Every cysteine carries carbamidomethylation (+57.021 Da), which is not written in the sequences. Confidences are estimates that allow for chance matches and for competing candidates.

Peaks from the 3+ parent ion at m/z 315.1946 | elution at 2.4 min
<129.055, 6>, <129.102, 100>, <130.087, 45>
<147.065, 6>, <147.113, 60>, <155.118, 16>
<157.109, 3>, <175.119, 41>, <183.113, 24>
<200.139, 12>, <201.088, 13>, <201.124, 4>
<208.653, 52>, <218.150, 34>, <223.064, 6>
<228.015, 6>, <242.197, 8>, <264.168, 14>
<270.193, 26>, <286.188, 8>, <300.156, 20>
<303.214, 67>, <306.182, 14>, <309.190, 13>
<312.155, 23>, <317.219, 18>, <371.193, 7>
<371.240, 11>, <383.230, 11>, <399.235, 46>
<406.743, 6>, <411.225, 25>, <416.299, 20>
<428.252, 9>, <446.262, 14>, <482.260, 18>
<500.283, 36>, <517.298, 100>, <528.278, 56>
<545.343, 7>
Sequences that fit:
- RLEELRK - 80%
- RLEEIKR - 10%
Annotation (first sequence): 129.102 is y1-H2O; 303.214 is y2; 147.113 is y1; 528.278 is b4; 208.653 is y3++; 399.235 is b3; 130.087 is y1-NH3; 500.283 is a4; 270.193 is b2; 416.299 is y3; 264.168 is y4-H2O++; 309.190 is precursor-H2O+++; 200.139 is y3-NH3++; 371.240 is a3; 242.197 is a2; 286.188 is y2-NH3; 545.343 is y4

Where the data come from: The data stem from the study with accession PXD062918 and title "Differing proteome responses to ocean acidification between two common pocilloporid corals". Organism of origin: Stylophora pistillata. The study asks how two pocilloporid corals, Stylophora pistillata and Pocillopora damicornis, adjust their proteomes to ocean acidification. Colonies were kept for about two months in seawater at control (~480 ppm), moderate (~940 ppm) or high (~2800 ppm) pCO2, and whole-body tissue was analysed by label-free quantitative proteomics with three or more replicates per species and treatment. Sample conditions: material: whole body tissue; treatment: seawater pCO2 ~940 ppm; time: 62 days; medium: seawater at 28 C; method: Q Exactive HF, label-free. Proteins were proteolysed with trypsin. The experiment used HCD for fragmentation.